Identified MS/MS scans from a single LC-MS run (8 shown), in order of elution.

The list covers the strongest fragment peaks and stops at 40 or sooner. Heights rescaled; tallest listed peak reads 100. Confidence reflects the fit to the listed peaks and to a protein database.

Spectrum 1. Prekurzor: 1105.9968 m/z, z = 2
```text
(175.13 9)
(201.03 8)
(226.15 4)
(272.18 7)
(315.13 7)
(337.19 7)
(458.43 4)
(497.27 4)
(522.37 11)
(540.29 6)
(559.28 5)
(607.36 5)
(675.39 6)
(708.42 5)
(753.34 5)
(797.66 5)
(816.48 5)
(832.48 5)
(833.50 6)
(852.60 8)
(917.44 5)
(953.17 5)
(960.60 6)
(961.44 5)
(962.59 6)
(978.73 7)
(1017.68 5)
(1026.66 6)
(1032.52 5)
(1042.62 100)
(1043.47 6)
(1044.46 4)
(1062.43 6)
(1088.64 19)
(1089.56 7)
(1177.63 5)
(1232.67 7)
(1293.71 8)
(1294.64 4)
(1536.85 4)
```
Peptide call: ENKPAPAAAQGAADDEQGEAEAA [0.90]
Precursor error: +3.0 ppm
Backbone bonds with an ion: 5 of 22
From protein: T-complex protein 1 subunit gamma (Tb08.28L1.90, Q57YZ8)
Position in protein: 534-556
Protein's organism: Trypanosoma brucei
Order not fixed by the main ion series: E1-A5, P6-A7, A8-Q10, G11-A13, D14-E16, Q17-A23
Peaks accounted for: 226.15: b2-H2O; 272.18: y3-H2O; 522.37: b5-H2O; 540.29: b5; 675.39: y7; 708.42: b7; 832.48: b9-H2O; 833.50: b9-NH3; 852.60: b18-H2O^2; 960.60: b10-H2O; 978.73: b10; 1017.68: b11-H2O; 1088.64: b12-H2O; 1177.63: b13; 1536.85: b16

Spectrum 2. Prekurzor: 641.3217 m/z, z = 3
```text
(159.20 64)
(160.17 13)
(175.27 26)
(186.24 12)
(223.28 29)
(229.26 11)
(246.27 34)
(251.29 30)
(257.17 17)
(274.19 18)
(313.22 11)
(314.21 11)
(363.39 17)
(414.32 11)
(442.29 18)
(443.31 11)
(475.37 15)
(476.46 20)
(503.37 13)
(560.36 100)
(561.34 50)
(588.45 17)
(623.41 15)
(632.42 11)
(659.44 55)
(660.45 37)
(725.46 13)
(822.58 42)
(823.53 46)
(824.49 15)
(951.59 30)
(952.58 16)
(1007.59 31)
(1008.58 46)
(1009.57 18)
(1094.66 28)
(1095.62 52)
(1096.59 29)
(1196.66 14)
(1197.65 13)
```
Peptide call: HLTC[Carbamidomethyl]TLTGSPEHLYHR [0.99]
Precursor error: +8.7 ppm
Backbone bonds with an ion: 8 of 15
From protein: Cytochrome c oxidase subunit 10, putative (Tb11.01.4702, Q382M2)
Position in protein: 99-114
Protein's organism: Trypanosoma brucei
Order not fixed by the main ion series: H1-L2, T3-L6, G8-S9, P10-E11, Y14-H15
Peaks accounted for: 175.27: y1; 223.28: a2; 251.29: b2; 363.39: y5^2; 414.32: b7^2; 475.37: y3; 476.46: y7^2; 588.45: y4; 725.46: y5; 951.59: y7; 952.58: y7 M+1; 1095.62: y9; 1096.59: y9 M+1; 1196.66: y10

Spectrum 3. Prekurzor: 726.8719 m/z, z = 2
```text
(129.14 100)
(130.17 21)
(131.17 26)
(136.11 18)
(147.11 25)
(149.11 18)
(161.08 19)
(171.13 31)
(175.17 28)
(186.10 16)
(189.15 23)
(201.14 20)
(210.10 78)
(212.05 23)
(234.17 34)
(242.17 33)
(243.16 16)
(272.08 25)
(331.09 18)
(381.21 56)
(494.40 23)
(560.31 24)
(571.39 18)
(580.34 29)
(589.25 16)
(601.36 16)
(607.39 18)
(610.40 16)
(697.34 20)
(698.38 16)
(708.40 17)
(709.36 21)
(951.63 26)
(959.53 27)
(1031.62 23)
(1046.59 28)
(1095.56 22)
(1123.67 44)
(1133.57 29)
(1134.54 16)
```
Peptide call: TSANQTQDLIFSK [0.99]
Precursor error: +2.5 ppm
Backbone bonds with an ion: 7 of 12
From protein: Dynein heavy chain, putative (Tb10.70.1720, Q38B68)
Position in protein: 2142-2154
Protein's organism: Trypanosoma brucei
Order not fixed by the main ion series: T1-S2, A3-Q5, T6-D8
Peaks accounted for: 129.14: y1-H2O; 147.11: y1; 161.08: a2; 171.13: b2-H2O; 189.15: b2; 234.17: y2; 242.17: b3-H2O; 381.21: y3; 494.40: y4; 607.39: y5; 951.63: y8; 959.53: b9

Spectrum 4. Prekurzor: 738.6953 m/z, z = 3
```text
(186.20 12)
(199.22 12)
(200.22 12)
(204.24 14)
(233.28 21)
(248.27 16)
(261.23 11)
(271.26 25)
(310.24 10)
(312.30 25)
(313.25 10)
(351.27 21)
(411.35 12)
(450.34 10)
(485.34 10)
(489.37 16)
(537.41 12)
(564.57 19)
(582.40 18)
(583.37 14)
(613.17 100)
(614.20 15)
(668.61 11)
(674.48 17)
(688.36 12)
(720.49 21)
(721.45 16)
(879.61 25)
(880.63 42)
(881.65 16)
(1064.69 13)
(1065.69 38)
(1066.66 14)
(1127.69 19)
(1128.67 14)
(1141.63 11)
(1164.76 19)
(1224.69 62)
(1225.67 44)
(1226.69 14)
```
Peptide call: AAQFANNGSEPPDLQHSVFGK [0.99]
Precursor error: +6.3 ppm
Backbone bonds with an ion: 9 of 20
From protein: Cytochrome c1, heme protein, mitochondrial (Tb08.26N11.340, D6XKS6)
Position in protein: 106-126
Protein's organism: Trypanosoma brucei
Order not fixed by the main ion series: A1-Q3, F4-A5, N6-E10, P12-Q15, G20-K21
Peaks accounted for: 186.20: y2-H2O; 204.24: y2; 271.26: b3; 351.27: y3; 450.34: y4; 489.37: b5; 537.41: y5; 564.57: y10^2; 613.17: y11^2; 668.61: y12-H2O^2; 674.48: y6; 1127.69: y10; 1128.67: y10 M+1; 1224.69: y11; 1225.67: y11 M+1

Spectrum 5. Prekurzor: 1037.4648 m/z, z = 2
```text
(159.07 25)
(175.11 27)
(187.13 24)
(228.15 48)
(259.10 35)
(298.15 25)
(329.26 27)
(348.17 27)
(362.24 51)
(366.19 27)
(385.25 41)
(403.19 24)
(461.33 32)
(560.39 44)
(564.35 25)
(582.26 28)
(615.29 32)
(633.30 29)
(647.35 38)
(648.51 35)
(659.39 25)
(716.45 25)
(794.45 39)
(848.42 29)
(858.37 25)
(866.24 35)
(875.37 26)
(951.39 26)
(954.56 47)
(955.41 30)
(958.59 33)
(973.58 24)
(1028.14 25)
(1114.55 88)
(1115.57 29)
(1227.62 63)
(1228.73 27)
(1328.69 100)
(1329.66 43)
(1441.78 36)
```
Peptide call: SGEEETLTLC[Carbamidomethyl]C[Carbamidomethyl]FGEVSQK [0.99]
Precursor error: +5.8 ppm
Backbone bonds with an ion: 10 of 17
From protein: RNA editing complex protein MP63 (Tb10.6k15.2310, Q38AE3)
Position in protein: 521-538
Protein's organism: Trypanosoma brucei
Order not fixed by the main ion series: S1-E4, E5-T6, G13-E14, S16-K18
Peaks accounted for: 362.24: y3; 385.25: b4-H2O; 403.19: b4; 461.33: y4; 615.29: b6-H2O; 633.30: b6; 647.35: y6; 794.45: y7; 954.56: y8; 955.41: y8 M+1; 1114.55: y9; 1115.57: y9 M+1; 1227.62: y10; 1228.73: y10 M+1; 1328.69: y11; 1329.66: y11 M+1; 1441.78: y12

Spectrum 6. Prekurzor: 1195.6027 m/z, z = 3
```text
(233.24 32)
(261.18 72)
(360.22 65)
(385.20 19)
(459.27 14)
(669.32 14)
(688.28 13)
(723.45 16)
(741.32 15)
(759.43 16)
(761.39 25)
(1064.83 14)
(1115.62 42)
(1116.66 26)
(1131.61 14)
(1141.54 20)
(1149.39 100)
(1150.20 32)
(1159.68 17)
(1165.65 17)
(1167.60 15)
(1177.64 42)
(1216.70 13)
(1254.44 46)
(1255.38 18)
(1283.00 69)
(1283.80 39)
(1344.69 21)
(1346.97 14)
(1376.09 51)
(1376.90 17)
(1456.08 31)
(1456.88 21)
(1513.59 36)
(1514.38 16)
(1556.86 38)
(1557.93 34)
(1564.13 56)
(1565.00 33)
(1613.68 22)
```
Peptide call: FIVVTDC[Carbamidomethyl]GEGPLPATLGSTLPDKTPAADISEEGAR [0.99]
Precursor error: +4.1 ppm
Backbone bonds with an ion: 14 of 34
From protein: Peptidyl-prolyl cis-trans isomerase (Tb08.5H5.440, Q57UJ5)
Position in protein: 196-230
Protein's organism: Trypanosoma brucei
Order not fixed by the main ion series: F1-I2, G8-E9, P11-L12, P13-L20, P21-D22, P25-D28, I29-R35
Peaks accounted for: 233.24: a2; 261.18: b2; 360.22: b3; 459.27: b4; 761.39: y7; 1115.62: y11; 1116.66: y11 M+1; 1149.39: y23^2; 1216.70: y12; 1254.44: y25^2; 1283.00: y26^2; 1344.69: y13; 1376.09: y28^2; 1456.08: y29^2; 1513.59: y30^2; 1556.86: y15; 1557.93: y15 M+1; 1564.13: y31^2; 1613.68: y32^2

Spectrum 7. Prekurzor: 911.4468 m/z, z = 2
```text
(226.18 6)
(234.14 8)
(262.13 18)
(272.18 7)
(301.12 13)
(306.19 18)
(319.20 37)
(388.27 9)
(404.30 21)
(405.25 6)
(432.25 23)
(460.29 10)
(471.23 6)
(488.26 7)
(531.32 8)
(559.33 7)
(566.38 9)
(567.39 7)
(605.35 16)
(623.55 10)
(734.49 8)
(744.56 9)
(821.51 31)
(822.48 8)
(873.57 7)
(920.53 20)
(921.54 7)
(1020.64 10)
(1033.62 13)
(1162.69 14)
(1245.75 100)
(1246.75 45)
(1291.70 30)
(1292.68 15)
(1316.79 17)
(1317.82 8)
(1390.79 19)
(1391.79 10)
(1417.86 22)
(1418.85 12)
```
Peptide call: C[Carbamidomethyl]TGLVEELVSEGC[Carbamidomethyl]AAVK [0.99]
Precursor error: +7.8 ppm
Backbone bonds with an ion: 11 of 16
From protein: 73 kDa paraflagellar rod protein (PFRC, Q26789)
Position in protein: 388-404
Protein's organism: Trypanosoma brucei
Order not fixed by the main ion series: C1-T2, G12-C13, A14-K17
Peaks accounted for: 234.14: a2; 262.13: b2; 301.12: b3-H2O; 319.20: b3; 388.27: y4; 404.30: a4; 432.25: b4; 605.35: y6; 734.49: y7; 821.51: y8; 822.48: y8 M+1; 920.53: y9; 921.54: y9 M+1; 1033.62: y10; 1162.69: y11; 1291.70: y12; 1292.68: y12 M+1; 1390.79: y13; 1391.79: y13 M+1

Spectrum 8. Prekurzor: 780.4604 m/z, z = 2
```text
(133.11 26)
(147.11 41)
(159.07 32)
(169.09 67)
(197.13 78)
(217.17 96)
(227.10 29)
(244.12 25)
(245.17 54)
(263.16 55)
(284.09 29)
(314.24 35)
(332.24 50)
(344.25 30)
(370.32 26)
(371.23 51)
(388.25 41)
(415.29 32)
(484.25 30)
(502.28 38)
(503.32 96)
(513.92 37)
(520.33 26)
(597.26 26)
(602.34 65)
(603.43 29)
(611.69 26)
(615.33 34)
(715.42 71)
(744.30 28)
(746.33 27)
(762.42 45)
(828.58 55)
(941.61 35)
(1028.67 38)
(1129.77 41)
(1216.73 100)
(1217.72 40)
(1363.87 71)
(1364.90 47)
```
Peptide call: VPFSTSLLLVDQLK [0.99]
Precursor error: +5.9 ppm
Backbone bonds with an ion: 11 of 13
From protein: Uncharacterized protein (Tb09.160.5120, Q38EN9)
Position in protein: 1556-1569
Protein's organism: Trypanosoma brucei
Order not fixed by the main ion series: V1-P2, Q12-L13
Peaks accounted for: 147.11: y1; 169.09: a2; 197.13: b2; 344.25: b3; 370.32: y3-H2O; 388.25: y3; 503.32: y4; 602.34: y5; 603.43: y5 M+1; 715.42: y6; 828.58: y7; 941.61: y8; 1028.67: y9; 1129.77: y10; 1216.73: y11; 1217.72: y11 M+1; 1363.87: y12; 1364.90: y12 M+1

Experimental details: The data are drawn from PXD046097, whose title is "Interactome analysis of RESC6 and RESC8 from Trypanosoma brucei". organism=Trypanosoma brucei. The sample: strain: procyclic form 29-13; material: mitochondrial extract; extract: streptavidin pulldown of biotinylated proteins; genotype: RESC8-TurboID, RESC14 RNAi. Protease: trypsin. Acquisition details: instrument Orbitrap Fusion Lumos, fragmentation HCD. Expect fragment mass errors of up to 0.5 m/z.